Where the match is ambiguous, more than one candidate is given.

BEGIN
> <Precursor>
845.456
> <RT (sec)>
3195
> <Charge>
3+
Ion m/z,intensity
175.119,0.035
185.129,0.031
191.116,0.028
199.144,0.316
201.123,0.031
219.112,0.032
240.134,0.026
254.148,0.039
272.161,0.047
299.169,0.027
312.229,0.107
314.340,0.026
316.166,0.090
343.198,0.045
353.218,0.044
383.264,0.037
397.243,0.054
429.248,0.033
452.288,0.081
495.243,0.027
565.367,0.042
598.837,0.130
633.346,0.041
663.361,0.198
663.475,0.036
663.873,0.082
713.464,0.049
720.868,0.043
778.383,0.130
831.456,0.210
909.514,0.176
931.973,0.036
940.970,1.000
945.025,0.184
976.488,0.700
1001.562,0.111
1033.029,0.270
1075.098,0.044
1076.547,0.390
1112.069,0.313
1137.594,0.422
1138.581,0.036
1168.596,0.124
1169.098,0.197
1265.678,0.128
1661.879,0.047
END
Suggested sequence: VVIASLAPLDDDEPRDDLLAQLR (prob. 0.99)
Elemental formula: C110H184N30O38
Calculated monoisotopic mass: 2533.3388 Da
Cleavages seen: 12 of 22
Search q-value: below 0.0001
Protein match: Serine/threonine protein phosphatase PstP (RAM_00275, A0A9R0U4L3)
Precursor neutral mass: 2533.346 Da
Order not shown by the fragments: P8-D10, P14-D17, L18-L22
Annotation: 175.12 is y1, 713.46 is y6, 598.84 is y10(2+), 663.36 is y11(2+), 720.87 is y12(2+), 778.38 is y13(2+), 940.97 is y16(2+), 976.49 is y17(2+), 1033.03 is y18(2+), 1076.55 is y19(2+), 1112.07 is y20(2+), 1168.60 is y21(2+), 199.14 is b2, 312.23 is b3, 383.26 is b4, 931.97 is y16-18(2+), 452.29 is b5-18, 565.37 is b6-18, 185.13 is IA internal, 201.12 is SL internal, 254.15 is IAS-18 internal, 272.16 is IAS internal, 343.20 is ASLA internal, 1169.10 is y21(2+)+i

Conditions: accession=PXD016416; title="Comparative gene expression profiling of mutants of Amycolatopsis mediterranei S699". Organism: Amycolatopsis mediterranei S699. The sample was digested using trypsin. Spectra were acquired on Q Exactive.